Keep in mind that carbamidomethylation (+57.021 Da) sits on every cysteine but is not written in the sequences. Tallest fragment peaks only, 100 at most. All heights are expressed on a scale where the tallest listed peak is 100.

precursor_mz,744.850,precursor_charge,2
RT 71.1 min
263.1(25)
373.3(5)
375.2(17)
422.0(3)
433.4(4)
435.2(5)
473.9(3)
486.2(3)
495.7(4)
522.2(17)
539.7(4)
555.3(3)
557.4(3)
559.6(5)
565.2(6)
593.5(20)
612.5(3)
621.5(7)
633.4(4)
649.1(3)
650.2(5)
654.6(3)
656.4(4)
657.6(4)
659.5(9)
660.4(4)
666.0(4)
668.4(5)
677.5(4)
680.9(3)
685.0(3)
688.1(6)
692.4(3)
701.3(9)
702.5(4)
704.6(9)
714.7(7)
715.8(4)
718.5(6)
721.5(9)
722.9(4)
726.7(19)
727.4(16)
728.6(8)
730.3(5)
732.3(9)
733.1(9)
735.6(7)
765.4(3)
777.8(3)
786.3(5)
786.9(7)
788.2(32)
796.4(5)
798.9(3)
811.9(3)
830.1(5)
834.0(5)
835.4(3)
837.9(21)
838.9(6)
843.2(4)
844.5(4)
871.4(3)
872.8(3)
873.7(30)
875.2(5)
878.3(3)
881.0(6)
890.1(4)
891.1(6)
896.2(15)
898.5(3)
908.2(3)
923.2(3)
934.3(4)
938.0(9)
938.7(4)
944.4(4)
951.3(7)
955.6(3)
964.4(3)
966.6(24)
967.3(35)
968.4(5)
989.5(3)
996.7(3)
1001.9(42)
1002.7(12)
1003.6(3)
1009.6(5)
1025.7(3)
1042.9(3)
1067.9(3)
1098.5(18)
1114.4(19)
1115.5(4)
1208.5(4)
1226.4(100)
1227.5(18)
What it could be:
#1 NFLFAGDWFQPF (confidence 99%)
Modifications: none
Chemical formula: C76H93N15O17
Precursor neutral mass: 1487.685 Da
Cleavage: one end was not made by the enzyme
Stretches of unproven order: N1-F2, A5-G6, P11-F12
Labelled peaks:
263.1  y(2)
967.3  y(8)
1114.4  y(9)
1227.5  y(10)
375.2  b(3)
522.2  b(4)
650.2  b(6)
765.4  b(7)
951.3  b(8)
1098.5  b(9)
1226.4  b(10)
878.3  y(7)-H2O
934.3  b(8)-NH3
1208.5  b(10)-H2O
565.2  a(5)
968.4  y(8) iso1
1115.5  y(9) iso1

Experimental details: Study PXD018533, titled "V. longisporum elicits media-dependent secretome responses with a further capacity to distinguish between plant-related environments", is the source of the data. The sample was obtained from Verticillium longisporum. Sample conditions: strain: Vl43; material: culture supernatant (exoproteome); medium: simulated xylem medium; time: 4 days in test medium after 4 days pre-culture. Protein digestion was performed with trypsin. Run on LTQ Orbitrap Velos, fragmented with CID. Fragment masses are of low resolution, good to about 0.5 m/z.